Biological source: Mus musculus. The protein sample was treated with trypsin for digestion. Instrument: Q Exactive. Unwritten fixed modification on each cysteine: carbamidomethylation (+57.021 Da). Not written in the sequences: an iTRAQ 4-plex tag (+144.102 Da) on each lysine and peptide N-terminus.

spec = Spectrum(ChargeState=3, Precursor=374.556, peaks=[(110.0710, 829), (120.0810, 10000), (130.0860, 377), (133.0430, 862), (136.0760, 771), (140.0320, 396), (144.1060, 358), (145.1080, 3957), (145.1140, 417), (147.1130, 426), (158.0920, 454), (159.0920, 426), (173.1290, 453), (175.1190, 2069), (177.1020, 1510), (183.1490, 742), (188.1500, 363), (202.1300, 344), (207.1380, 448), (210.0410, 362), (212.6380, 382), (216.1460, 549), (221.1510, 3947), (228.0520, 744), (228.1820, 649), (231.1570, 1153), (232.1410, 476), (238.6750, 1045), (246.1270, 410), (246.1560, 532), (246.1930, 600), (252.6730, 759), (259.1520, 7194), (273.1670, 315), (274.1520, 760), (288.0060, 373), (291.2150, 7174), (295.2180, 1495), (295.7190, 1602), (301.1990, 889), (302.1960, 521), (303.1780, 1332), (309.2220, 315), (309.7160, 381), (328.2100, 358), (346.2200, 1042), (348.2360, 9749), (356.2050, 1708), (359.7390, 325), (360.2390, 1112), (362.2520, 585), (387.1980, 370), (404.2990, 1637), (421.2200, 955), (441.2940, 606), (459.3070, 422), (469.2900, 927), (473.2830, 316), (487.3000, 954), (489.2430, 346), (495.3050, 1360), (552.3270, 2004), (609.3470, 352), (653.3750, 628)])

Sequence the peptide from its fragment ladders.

The 3+ precursor ion, m/z 374.556, has neutral mass 1120.646 Da.

Stepping through the y ions from the C-terminus, beginning from water plus a proton (19.018):
y1 291.2150: +272.1972 = K(+144.10)
y2 348.2360: +57.0210 = G
y3 495.3050: +147.0690 = F
y4 552.3270: +57.0220 = G
y5 653.3750: +101.0480 = T
Last y ion to MH+: 468.28 = unidentified residues

Start at 1.007 (a proton) and follow the b series from the N-terminus:
b1 259.1520: +258.1447 = N with the terminal +144.10
b2 356.2050: +97.0530 = P
b3 469.2900: +113.0850 = L/I

The peptide matched here is NPITGFGK; its mass is calculated as 1120.648 Da. These steps cannot tell L from I.

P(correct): 0.99
Peak annotations:
| m/z | ion |
|---|---|
| 291.2150 | y1 |
| 348.2360 | y2 |
| 495.3050 | y3 |
| 552.3270 | y4 |
| 653.3750 | y5 |
| 259.1520 | b1 |
| 356.2050 | b2 |
| 469.2900 | b3 |
| 609.3470 | b5-H2O |
| 231.1570 | a1 |
| 328.2100 | a2 |
| 441.2940 | a3 |
| 120.0810 | imm(F) |
| 145.1080 | intact tag |